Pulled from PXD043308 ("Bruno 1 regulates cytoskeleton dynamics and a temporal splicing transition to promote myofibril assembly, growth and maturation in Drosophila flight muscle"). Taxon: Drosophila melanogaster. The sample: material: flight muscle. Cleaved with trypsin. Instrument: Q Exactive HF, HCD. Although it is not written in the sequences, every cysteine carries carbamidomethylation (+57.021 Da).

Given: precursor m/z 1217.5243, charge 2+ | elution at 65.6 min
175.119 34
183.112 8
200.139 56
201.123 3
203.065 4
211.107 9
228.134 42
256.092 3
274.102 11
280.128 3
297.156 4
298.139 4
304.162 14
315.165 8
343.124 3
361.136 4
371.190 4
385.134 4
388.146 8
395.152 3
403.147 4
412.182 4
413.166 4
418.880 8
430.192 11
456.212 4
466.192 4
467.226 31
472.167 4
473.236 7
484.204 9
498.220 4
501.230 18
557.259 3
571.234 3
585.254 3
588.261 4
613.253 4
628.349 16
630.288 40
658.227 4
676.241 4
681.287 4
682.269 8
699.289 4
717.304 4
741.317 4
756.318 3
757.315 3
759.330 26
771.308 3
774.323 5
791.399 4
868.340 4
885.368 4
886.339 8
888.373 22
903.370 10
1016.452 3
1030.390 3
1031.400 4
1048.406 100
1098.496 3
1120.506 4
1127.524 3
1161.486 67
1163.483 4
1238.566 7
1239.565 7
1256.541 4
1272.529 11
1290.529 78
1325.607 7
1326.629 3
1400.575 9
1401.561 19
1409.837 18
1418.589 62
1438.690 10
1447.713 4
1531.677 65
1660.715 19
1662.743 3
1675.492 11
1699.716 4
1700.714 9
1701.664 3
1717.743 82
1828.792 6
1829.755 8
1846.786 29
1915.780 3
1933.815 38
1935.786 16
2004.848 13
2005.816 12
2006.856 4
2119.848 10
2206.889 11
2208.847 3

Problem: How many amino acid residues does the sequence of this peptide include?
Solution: A total of 20 residues.

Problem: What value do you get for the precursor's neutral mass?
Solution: A neutral mass of 2433.034 Da follows from (m/z − 1.00728) × 2.

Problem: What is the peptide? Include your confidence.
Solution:
1) NLSDASEGELQEICEEYYER | high, 99%

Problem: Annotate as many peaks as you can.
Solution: 175.119: y1; 304.162: y2; 467.226: y3; 630.288: y4; 759.330: y5; 888.373: y6; 1048.406: y7; 1161.486: y8; 1290.529: y9; 1418.589: y10; 1531.677: y11; 1660.715: y12; 1717.743: y13; 1846.786: y14; 1933.815: y15; 2004.848: y16; 2206.889: y18; 228.134: b2; 315.165: b3; 430.192: b4; 501.230: b5; 588.261: b6; 717.304: b7; 774.323: b8; 903.370: b9; 1016.452: b10; 741.317: y5-H2O; 1030.390: y7-H2O; 1272.529: y9-H2O; 1400.575: y10-H2O; 1401.561: y10-NH3; 1699.716: y13-H2O; 1700.714: y13-NH3; 1829.755: y14-NH3; 211.107: b2-NH3; 297.156: b3-H2O; 298.139: b3-NH3; 412.182: b4-H2O; 413.166: b4-NH3; 484.204: b5-NH3; 571.234: b6-NH3; 699.289: b7-H2O; 756.318: b8-H2O; 886.339: b9-NH3; 200.139: a2; 473.236: a5; 183.112: internal LS-H2O; 201.123: internal LS; 203.065: internal SD; 256.092: internal SDA-H2O; 274.102: internal SDA; 361.136: internal SDAS; 371.190: internal ELQ; 403.147: internal DASE

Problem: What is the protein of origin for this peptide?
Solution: Troponin I (wupA, P36188), residues 144 to 163.

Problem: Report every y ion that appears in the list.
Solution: y1, y2, y3, y4, y5, y6, y7, y8, y9, y10, y11, y12, y13, y14, y15, y16 and y18.

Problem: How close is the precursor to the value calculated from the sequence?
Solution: The computed m/z is 1217.5212; the error is therefore +2.6 ppm.

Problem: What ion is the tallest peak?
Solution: What appears at m/z 1048.406 is y7, namely the last 7 residues (CEEYYER), charge 1+.